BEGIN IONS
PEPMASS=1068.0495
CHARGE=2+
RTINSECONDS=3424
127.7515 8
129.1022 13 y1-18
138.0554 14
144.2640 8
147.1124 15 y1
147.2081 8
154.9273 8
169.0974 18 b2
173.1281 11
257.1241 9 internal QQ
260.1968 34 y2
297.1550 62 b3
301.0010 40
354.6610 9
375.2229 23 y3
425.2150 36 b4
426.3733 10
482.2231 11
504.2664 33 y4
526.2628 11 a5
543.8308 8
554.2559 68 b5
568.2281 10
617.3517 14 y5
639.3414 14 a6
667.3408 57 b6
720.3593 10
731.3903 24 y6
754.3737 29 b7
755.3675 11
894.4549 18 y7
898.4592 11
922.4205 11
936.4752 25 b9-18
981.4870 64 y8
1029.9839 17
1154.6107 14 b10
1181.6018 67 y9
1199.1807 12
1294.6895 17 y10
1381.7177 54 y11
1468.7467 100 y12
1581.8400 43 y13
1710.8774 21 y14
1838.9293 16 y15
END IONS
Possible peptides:
1. PAQQEISSIK[Lactyl]SYNIEDLK: probable
Modified residues: lactylation on K10; Formula: C93H151N23O34; Monoisotopic mass: 2134.0794 Da; Mass error: +2.4 ppm; Explained intensity: 80%; Backbone bonds with an ion: 16 of 17; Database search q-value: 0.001

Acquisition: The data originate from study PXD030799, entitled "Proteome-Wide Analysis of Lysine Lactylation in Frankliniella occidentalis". Origin (species): Frankliniella sp. BIOUG14947-G11. Protein digestion was performed with trypsin. Instrument: Q Exactive HF (fragmentation by HCD).